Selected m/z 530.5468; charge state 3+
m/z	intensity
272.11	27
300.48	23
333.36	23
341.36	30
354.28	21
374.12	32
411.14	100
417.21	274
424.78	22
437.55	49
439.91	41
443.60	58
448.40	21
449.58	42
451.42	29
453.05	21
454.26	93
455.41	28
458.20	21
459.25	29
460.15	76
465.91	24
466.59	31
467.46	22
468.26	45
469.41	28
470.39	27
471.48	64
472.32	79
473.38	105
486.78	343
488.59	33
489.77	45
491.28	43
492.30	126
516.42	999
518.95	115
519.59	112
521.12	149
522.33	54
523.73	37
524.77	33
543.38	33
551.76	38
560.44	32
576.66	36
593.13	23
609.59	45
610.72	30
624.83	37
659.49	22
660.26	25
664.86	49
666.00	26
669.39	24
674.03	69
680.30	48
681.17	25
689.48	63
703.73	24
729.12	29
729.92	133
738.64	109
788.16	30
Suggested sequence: NES[+79.9663]PGAQPAS[+79.9663]KTDK, 0.75; NES[+79.9663]PGAQPASKT[+79.9663]DK, 0.20
The doubt is over which residue is modified.
Protein: Regulator of G-protein signaling 3 (Rgs3, Q9DC04) | Measured neutral mass: 1588.619 Da
Assignments, taking the likeliest candidate: 411.14 -> b3, 473.38 -> y4-H2O, 486.78 -> y13-H2O+++, 491.28 -> y4, 738.64 -> y13++

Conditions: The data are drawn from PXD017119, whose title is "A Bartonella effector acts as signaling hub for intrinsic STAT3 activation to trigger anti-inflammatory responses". organism=Mus musculus. Conditions of this sample: strain: JAWS II; extract: TiO2 phosphopeptide enrichment. Recorded on LTQ Orbitrap Elite. Fragment masses are of low resolution, good to about 0.5 m/z.